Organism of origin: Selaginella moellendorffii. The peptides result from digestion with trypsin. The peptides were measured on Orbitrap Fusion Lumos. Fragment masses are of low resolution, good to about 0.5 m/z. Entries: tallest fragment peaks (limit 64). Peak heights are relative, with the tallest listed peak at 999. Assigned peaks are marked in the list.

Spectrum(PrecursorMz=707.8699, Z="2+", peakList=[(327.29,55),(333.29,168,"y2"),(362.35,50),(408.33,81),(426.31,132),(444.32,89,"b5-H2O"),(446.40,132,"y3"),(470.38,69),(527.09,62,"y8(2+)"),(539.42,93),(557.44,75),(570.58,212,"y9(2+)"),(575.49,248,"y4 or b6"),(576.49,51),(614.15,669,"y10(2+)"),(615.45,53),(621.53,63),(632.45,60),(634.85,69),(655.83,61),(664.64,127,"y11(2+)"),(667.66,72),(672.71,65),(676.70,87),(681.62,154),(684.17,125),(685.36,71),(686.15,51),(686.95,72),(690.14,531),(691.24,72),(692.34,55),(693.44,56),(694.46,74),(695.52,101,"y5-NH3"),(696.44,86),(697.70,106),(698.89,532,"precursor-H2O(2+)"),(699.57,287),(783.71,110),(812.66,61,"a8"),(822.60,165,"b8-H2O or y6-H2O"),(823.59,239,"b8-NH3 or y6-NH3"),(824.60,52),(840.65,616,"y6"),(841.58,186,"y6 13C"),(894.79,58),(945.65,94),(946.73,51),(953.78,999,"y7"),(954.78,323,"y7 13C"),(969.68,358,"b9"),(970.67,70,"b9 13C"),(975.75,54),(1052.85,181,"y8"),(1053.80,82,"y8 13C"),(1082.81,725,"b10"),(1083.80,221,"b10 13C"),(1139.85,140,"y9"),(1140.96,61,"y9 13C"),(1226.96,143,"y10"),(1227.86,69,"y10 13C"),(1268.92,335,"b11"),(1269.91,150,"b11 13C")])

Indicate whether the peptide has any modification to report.
No, none.

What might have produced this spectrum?
STSSVLQHEIWK - confident

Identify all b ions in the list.
b9, b10 and b11.

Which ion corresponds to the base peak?
Identity of m/z 953.78: y7 - the last 7 residues (LQHEIWK), charge 1+.